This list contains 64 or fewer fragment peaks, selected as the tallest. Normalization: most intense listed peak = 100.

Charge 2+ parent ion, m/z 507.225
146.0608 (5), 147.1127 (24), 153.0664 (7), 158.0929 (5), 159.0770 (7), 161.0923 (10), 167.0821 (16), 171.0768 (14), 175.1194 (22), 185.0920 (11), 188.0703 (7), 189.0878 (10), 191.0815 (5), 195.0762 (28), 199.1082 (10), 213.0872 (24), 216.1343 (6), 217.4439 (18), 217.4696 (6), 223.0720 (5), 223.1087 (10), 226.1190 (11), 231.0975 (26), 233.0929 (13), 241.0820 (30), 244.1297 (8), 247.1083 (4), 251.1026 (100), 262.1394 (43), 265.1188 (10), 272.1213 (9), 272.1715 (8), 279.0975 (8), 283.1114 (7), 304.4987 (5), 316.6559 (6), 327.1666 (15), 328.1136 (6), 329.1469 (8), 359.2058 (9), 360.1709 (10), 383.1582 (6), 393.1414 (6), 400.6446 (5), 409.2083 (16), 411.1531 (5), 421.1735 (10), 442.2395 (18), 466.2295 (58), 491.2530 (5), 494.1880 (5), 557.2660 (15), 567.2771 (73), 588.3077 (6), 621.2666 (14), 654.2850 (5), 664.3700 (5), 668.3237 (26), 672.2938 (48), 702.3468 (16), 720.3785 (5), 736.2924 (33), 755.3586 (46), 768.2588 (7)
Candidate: EESTTGFDK, 0.99
Modifications: none | Monoisotopic mass: 1012.4349 Da | Intensity explained: 36% | Bonds covered: 7 of 8 | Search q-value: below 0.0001 | Protein match: Thyroid hormone receptor-associated protein 3 (THRAP3, Q9Y2W1)
Fragment annotation:
* 147.1127 = y(1)
* 231.0975 = a(2)
* 241.0820 = b(2)-H2O
* 244.1297 = y(2)-H2O
* 262.1394 = y(2)
* 328.1136 = b(3)-H2O
* 409.2083 = y(3)
* 421.1735 = int(TGFD)
* 466.2295 = y(4)
* 567.2771 = y(5)
* 668.3237 = y(6)
* 755.3586 = y(7)

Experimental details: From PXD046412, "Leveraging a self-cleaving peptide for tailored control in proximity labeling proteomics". Sample: Homo sapiens. Sample conditions: material: cells; extract: streptavidin pull-down of biotinylated proteins. Protease: trypsin. Data were collected on Q Exactive HF. Note that fragments of known charge are reported as if singly charged.